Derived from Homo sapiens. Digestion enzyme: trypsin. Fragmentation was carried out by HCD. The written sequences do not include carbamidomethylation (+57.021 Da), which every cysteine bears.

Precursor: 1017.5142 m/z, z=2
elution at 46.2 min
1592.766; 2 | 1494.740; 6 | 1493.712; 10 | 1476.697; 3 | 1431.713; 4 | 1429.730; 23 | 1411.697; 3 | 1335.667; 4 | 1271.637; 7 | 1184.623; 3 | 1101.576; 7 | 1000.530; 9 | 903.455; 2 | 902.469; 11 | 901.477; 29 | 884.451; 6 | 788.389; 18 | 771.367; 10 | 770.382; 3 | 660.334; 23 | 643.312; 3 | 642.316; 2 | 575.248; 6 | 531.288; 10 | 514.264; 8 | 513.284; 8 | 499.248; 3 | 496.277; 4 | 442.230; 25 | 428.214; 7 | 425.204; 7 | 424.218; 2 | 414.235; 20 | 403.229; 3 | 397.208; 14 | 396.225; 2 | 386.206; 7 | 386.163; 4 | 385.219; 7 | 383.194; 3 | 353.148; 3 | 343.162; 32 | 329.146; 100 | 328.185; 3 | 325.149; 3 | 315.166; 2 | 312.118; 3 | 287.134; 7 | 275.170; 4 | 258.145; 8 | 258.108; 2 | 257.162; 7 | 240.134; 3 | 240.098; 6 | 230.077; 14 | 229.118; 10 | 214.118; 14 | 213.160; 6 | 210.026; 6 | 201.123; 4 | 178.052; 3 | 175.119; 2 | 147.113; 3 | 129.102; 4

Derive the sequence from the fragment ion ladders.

The neutral mass of the precursor (m/z 1017.5142, 2+) is 2033.014 Da.

Start at 19.018 (water plus a proton) and follow the y series from the C-terminus:
y1 147.113: +128.095 = K
y2 275.170: +128.057 = Q
y3 403.229: +128.059 = Q
y4 531.288: +128.059 = Q
y5 660.334: +129.046 = E
y6 788.389: +128.055 = Q
y7 901.477: +113.088 = L/I
y8 1000.530: +99.053 = V
y9 1101.576: +101.046 = T
y 1493.712: +392.136 = an unresolved gap
y 1592.766: +99.054 = V
From: last y ion; to: whole peptide (MH+); difference: 441.26 = an unresolved gap

b ladder, starting at 1.007 for a proton, read from the N-terminus:
b2 214.118: +213.111 = a gap consistent with G + R, or N + V
b3 329.146: +115.028 = D
b4 442.230: +113.084 = L/I

What the steps support is <213.111>DLV<392.136>TVLQEQQQK; they leave the rest open. Mass does not tell L from I, so L stands for either.

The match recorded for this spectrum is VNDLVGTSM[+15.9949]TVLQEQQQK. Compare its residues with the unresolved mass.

The gap of 213.111 is VN, calculated 213.111.
The gap of 392.136 is GTSM[+15.9949], calculated 392.137.
Whole peptide: calculated 2033.010 Da, measured 2033.014.

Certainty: 99%
Ions assigned:
- 129.102: y1-H2O
- 147.113: y1
- 201.123: int TV
- 213.160: int LV
- 214.118: b2
- 229.118: int DL
- 230.077: int ND
- 240.098: int QE-H2O
- 257.162: y2-H2O
- 258.108: int QE
- 258.145: y2-NH3
- 275.170: y2
- 312.118: b3-NH3
- 328.185: int DLV
- 329.146: b3
- 343.162: int NDL
- 385.219: y3-H2O
- 386.206: y3-NH3
- 403.229: y3
- 414.235: a4
- 424.218: b4-H2O
- 425.204: b4-NH3
- 442.230: b4
- 499.248: int LQEQ
- 514.264: y4-NH3
- 531.288: y4
- 642.316: y5-H2O
- 643.312: y5-NH3
- 660.334: y5
- 770.382: y6-H2O
- 771.367: y6-NH3
- 788.389: y6
- 884.451: y7-NH3
- 901.477: y7
- 1000.530: y8
- 1101.576: y9
- 1184.623: y10-CH4SO
- 1335.667: y11
- 1429.730: y13-CH4SO
- 1476.697: y13-NH3
- 1493.712: y13
- 1592.766: y14